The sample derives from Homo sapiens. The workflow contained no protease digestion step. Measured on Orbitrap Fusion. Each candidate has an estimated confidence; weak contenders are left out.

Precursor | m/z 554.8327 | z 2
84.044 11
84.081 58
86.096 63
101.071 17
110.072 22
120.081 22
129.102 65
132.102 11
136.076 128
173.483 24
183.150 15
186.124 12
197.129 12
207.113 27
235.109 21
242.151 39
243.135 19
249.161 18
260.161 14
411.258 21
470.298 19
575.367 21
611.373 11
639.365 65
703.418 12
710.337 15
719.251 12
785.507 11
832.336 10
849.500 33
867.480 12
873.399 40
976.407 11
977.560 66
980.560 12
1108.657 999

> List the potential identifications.
KLM(ox)IHPLQI 0.99

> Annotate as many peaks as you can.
[(132.10, "y1"), (260.16, "y2"), (470.30, "y4"), (867.48, "y7"), (980.56, "y8"), (639.37, "b5"), (849.50, "b7"), (977.56, "b8"), (242.15, "y2-H2O"), (243.14, "y2-NH3"), (703.42, "y6-NH3"), (575.37, "b5-CH4SO"), (785.51, "b7-CH4SO"), (611.37, "a5"), (1108.66, "precursor"), (84.04, "imm Q-NH3"), (84.08, "imm K-NH3"), (86.10, "imm L/I"), (101.07, "imm Q"), (110.07, "imm H")]

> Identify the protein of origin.
E3 ubiquitin-protein ligase UBR3 (UBR3, Q6ZT12), residues 665 to 673.

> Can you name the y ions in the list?
y1, y2, y4, y7 and y8.

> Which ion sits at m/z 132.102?
m/z 132.102 corresponds to y1, i.e. the last residue (I), charge 1+.